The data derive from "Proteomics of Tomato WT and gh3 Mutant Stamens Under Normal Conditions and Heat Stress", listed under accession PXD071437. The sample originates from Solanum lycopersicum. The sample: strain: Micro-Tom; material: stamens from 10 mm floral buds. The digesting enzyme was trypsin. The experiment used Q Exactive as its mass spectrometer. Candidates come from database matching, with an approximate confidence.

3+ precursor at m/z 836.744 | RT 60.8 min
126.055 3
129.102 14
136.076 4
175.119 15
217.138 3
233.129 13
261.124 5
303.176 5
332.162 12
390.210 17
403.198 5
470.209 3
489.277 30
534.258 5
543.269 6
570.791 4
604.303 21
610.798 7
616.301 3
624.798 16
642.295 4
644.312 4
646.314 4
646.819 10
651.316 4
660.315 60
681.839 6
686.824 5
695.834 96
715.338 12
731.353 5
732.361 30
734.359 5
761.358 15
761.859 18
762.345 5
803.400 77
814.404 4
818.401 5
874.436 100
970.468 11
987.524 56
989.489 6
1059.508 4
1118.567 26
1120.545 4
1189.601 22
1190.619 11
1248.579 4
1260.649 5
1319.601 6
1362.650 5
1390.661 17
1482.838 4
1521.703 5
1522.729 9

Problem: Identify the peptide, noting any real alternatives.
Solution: VKADRDESSPYAAMLAAQDVSQR
How sure: 0.98

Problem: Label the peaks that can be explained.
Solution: y1 at 175.119, y2 at 303.176, y3 at 390.210, y4 at 489.277, y5 at 604.303, y6 at 732.361, y7 at 803.400, y8 at 874.436, y9 at 987.524, y10 at 1118.567, y11 at 1189.601, y12 at 1260.649, b7 at 814.404, b10(2+) at 543.269, b11 at 1248.579, b11(2+) at 624.798, b12(2+) at 660.315, b13 at 1390.661, b13(2+) at 695.834, b14 at 1521.703, b14(2+) at 761.358, y6-17 at 715.338, b9-18 at 970.468, b10-18(2+) at 534.258, b12-18(2+) at 651.316, b13-18(2+) at 686.824, internal-PY-28 at 233.129, internal-PY at 261.124, internal-PYA at 332.162, internal-PYAA at 403.198, imm. Y at 136.076, b14(2+)+i at 761.859

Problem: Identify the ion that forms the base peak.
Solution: m/z 874.436: y8, the last 8 residues (AAQDVSQR), charge 1+.

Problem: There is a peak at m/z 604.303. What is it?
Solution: The ion observed at m/z 604.303 is y5. It represents the last 5 residues (DVSQR), charge 1+.

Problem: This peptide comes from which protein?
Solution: PX domain-containing protein (A0A3Q7HZM0), residues 969 to 991 (other genes whose proteins hold it: 2).